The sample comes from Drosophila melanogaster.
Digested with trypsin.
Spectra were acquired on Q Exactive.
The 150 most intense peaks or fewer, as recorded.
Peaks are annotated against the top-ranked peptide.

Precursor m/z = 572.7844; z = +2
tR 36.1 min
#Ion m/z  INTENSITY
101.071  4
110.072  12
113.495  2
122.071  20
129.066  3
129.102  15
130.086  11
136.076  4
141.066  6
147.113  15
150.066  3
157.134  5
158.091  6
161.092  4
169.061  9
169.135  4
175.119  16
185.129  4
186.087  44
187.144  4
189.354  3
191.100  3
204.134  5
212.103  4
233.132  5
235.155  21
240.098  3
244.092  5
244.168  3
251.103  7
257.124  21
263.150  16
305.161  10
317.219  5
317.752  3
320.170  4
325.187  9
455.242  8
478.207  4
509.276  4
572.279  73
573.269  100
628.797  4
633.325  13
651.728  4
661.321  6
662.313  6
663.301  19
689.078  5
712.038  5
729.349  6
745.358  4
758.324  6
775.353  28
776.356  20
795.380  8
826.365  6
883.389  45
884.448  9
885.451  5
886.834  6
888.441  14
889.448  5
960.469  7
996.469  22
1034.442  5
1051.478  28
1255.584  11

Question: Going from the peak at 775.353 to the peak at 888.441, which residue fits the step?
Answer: It works out to 113.088, which fits leucine or isoleucine (L/I) (residue mass 113.084).

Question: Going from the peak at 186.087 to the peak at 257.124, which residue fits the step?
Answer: Gap: 71.037 | Match: alanine (A) | Residue mass: 71.037

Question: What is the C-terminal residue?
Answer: Lysine [K].

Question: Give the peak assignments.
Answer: y1 +K 147.113, y2 +G 204.134, y3 +L 317.219, y6 +NDD 661.321, y7 +N 775.353, y8 +L 888.441, b2 +AN 186.087, b3 +A 257.124, y1-18 129.102, y1-17 130.086, y7-17 758.324, b2-17 169.061, b3-17 240.098, a2 158.091, y7 isotope 776.356, y8 isotope 889.448

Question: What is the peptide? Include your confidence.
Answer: ANALNNDDLGK [firm, 99%]

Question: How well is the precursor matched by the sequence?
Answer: With a calculated m/z of 572.7833, the error comes to +1.9 ppm.

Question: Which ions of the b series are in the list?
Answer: b2 and b3.

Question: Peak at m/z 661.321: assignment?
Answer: Ion y6 is the peak at m/z 661.321: the last 6 residues (NDDLGK), charge 1+.